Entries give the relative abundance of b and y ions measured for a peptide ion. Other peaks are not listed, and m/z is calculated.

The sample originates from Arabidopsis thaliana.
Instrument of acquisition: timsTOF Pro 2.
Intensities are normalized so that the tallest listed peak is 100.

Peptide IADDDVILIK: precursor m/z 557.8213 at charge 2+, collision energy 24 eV
373.281 12 y3
486.365 50 y4
530.209 52 b5
585.433 44 y5
742.362 49 b7
815.487 5 y7
855.446 35 b8
930.514 100 y8
1001.551 50 y9

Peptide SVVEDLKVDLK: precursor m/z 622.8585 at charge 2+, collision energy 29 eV
260.197 73 y2
375.224 31 y3
474.292 100 y4
602.387 69 y5
715.471 42 y6
771.425 58 b7
830.498 58 y7
870.493 62 b8
959.541 31 y8
985.520 47 b9
1058.609 20 y9

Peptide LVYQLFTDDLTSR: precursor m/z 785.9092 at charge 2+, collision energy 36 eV
213.160 53 b2
376.223 80 b3
476.283 69 y4
504.282 68 b4
591.310 77 y5
617.366 56 b5
706.337 51 y6
764.434 58 b6
807.384 56 y7
865.482 18 b7
954.453 100 y8
1067.537 7 y9
1358.659 26 y11

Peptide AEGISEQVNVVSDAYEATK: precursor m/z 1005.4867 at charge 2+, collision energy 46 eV
371.193 63 b4
448.240 94 y4
611.304 100 y5
682.341 44 y6
814.394 78 b8
884.400 54 y8
928.437 56 b9
983.468 85 y9
1027.505 48 b10
1082.536 56 y10
1196.579 40 y11
1295.648 94 y12

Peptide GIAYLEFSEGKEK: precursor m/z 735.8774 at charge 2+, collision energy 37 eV
405.213 40 b4
461.272 36 y4
590.314 28 y5
647.340 76 b6
677.346 52 y6
824.415 56 y7
953.457 100 y8
1066.542 53 y9

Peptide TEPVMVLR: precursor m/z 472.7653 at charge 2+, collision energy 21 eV
387.271 100 y3
518.312 33 y4
558.259 74 b5
617.380 8 y5
714.433 36 y6

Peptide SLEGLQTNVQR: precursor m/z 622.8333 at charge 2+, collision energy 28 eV
303.178 64 y2
387.187 47 b4
402.246 64 y3
500.271 47 b5
617.337 63 y5
745.395 100 y6
858.479 40 y7
915.501 58 y8
942.489 25 b9
1044.543 45 y9

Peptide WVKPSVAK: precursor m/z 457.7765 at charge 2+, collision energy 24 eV
317.218 28 y3
501.303 48 y5
629.398 100 y6
697.403 42 b6
728.466 53 y7
768.440 30 b7

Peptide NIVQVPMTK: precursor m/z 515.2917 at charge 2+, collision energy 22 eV
228.134 25 b2
327.203 47 b3
455.261 45 b4
476.254 75 y4
554.330 71 b5
575.322 59 y5
703.381 77 y6
802.449 100 y7